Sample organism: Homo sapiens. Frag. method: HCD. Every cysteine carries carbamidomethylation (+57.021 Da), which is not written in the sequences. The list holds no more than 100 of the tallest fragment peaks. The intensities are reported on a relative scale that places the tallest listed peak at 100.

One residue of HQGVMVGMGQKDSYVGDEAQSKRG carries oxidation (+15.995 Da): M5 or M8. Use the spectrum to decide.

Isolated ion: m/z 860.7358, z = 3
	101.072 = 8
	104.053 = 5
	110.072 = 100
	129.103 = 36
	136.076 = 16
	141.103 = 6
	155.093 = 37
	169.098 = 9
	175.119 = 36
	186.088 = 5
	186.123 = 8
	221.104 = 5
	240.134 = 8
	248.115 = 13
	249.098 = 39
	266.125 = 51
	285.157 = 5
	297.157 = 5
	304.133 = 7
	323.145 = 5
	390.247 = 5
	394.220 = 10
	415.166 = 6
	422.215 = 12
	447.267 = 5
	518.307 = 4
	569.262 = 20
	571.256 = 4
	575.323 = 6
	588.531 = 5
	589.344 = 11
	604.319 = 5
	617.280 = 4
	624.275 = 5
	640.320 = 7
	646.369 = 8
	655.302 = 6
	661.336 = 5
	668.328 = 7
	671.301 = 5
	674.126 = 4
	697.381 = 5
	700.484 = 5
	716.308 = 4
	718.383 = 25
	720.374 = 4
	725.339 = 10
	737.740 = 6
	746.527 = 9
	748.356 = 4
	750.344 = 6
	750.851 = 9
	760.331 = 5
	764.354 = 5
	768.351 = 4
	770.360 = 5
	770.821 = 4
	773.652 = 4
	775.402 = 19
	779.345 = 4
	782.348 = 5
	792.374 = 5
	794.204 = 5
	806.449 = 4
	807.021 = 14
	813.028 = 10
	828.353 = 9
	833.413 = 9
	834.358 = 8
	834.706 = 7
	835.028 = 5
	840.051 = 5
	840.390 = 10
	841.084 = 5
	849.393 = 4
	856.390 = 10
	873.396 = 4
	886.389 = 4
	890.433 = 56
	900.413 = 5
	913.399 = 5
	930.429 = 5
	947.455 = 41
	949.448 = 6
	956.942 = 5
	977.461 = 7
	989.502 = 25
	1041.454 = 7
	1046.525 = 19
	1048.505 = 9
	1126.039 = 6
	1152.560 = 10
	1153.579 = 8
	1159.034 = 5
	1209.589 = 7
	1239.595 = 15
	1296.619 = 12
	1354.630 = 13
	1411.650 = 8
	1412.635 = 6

Ion(s) b6 at 668.328, b7 at 725.339 and y18^2 at 956.942: match for M5, no match for M8. The location is M5: HQGVM(+15.99)VGMGQKDSYVGDEAQSKRG.

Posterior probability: 0.99
Marked peaks: 101.072 -> imm. Q; 104.053 -> imm. M; 110.072 -> imm. H; 136.076 -> imm. Y; 186.088 -> int. QG; 248.115 -> b2-18; 249.098 -> b2-17; 266.125 -> b2; 285.157 -> int. QGV; 304.133 -> int. GVM(+15.99); 323.145 -> b3; 394.220 -> a4; 422.215 -> b4; 447.267 -> y4; 575.323 -> y5; 604.319 -> b6-64; 640.320 -> a6; 646.369 -> y6; 668.328 -> b6; 725.339 -> b7; 770.360 -> y14^2; 775.402 -> y7; 856.390 -> b8; 873.396 -> y8-17; 890.433 -> y8; 913.399 -> b9; 930.429 -> y9-17; 947.455 -> y9; 956.942 -> y18^2; 977.461 -> b10-64; 1041.454 -> b10; 1046.525 -> y10; 1209.589 -> y11; 1296.619 -> y12; 1411.650 -> y13